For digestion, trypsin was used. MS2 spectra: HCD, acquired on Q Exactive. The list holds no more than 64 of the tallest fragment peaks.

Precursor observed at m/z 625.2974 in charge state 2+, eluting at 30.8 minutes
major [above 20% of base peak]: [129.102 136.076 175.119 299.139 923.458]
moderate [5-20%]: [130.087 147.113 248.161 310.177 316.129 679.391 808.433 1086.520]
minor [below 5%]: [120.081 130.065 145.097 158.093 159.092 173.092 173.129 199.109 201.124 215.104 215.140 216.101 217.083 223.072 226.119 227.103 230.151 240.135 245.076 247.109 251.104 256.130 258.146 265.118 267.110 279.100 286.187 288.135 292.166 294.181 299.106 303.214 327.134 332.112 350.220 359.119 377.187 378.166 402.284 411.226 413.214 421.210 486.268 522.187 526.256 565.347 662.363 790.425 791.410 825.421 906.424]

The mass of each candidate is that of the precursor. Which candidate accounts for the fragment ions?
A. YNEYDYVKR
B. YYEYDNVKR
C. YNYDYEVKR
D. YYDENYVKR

D
Matched ions (b and y): 5 for A, 6 for B, 4 for C and 9 for D.

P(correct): 0.99
Fragment matches:
136.076 imm Y
923.458 y7+
299.139 a2+
175.119 y1+
808.433 y6+
679.391 y5+
1086.520 y8+
906.424 y7-NH3+
565.347 y4+
286.187 y2-NH3+
303.214 y2+
359.119 int(DEN)
245.076 int(DE)
790.425 y6-H2O+
402.284 y3+
522.187 int(YDEN)
279.100 int(YD)
158.093 y1-NH3+
662.363 y5-NH3+
217.083 int(DE-CO)
251.104 int(YD-CO)
791.410 y6-NH3+
327.134 b2+